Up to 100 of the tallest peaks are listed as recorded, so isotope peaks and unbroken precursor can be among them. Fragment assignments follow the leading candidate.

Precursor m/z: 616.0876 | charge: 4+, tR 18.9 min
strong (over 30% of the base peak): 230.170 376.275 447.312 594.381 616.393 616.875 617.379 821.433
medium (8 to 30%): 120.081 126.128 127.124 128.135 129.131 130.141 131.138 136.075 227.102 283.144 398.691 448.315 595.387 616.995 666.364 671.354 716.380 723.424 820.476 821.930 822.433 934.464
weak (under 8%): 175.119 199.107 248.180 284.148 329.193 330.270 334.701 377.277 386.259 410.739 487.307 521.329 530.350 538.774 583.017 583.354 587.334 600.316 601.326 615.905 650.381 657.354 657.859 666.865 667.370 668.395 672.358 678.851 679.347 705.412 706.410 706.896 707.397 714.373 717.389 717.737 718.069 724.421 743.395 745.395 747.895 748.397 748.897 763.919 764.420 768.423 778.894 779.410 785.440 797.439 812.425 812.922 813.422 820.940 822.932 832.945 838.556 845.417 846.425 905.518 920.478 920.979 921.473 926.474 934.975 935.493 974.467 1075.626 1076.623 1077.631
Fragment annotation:
* 376.275 = y1 +K[TMT6plex]
* 447.312 = y2 +A
* 594.381 = y3 +F
* 723.424 = y4 +E
* 820.476 = y5 +P
* 410.739 = y5^2+
* 935.493 = y6 +D
* 768.423 = y9^2+ +EK[TMT6plex]N
* 832.945 = y10^2+ +E
* 717.737 = y12^3+ +K[TMT6plex]E
* 668.395 = b3 +FYK[TMT6plex]
* 334.701 = b3^2+
* 797.439 = b4 +E
* 926.474 = b5 +E
* 706.896 = b7^2+ +EK[TMT6plex]
* 763.919 = b8^2+ +N
* 821.433 = b9^2+ +D
* 934.464 = b11^2+ +PE
* 705.412 = y4-H2O
* 650.381 = b3-H2O
* 812.425 = b9-H2O^2+
* 812.922 = b9-NH3^2+
* 283.144 = a2
* 199.107 = int PE-CO
* 227.102 = int PE
* 487.307 = int K[TMT6plex]E
* 521.329 = int YK[TMT6plex]
* 587.334 = int K[TMT6plex]ND
* 716.380 = int EK[TMT6plex]ND
* 745.395 = int K[TMT6plex]EEE
* 779.410 = int YK[TMT6plex]EE
* 120.081 = F immonium
* 136.075 = Y immonium
* 230.170 = intact tag
* 126.128 = reporter ion
* 127.124 = reporter ion
* 128.135 = reporter ion
* 129.131 = reporter ion
* 130.141 = reporter ion
* 131.138 = reporter ion
* 284.148 = a2 isotope
* 377.277 = y1 isotope
* 448.315 = y2 isotope
* 595.387 = y3 isotope
* 706.410 = y4-H2O isotope
* 707.397 = b7^2+ isotope
* 717.389 = int EK[TMT6plex]ND isotope
* 718.069 = y12^3+ isotope
* 724.421 = y4 isotope
* 764.420 = b8^2+ isotope
* 813.422 = b9-NH3^2+ isotope
* 821.930 = b9^2+ isotope
* 822.433 = b9^2+ 2nd isotope
* 822.932 = b9^2+ 3rd isotope
Best match: FYK[TMT6plex]EEEK[TMT6plex]NDPEFAK[TMT6plex], secure
Chemical formula: C105[13C]12H176N21[15N]3O33
Cleavages seen: 11 of 13
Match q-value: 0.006
Protein: Phosphoglycerate kinase 1, chloroplastic (PGK1, Q9LD57)
Residues: 198-211
Organism: Arabidopsis thaliana
Observed mass: 2460.321 Da
Order not fixed by the main ion series: F1-Y2, E6-K7

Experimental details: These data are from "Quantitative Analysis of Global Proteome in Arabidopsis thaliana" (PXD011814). Organism of origin: Arabidopsis thaliana. Sample details: material: seedling. The proteins underwent trypsin digestion. The instrument was Q Exactive, and the fragmentation method was HCD.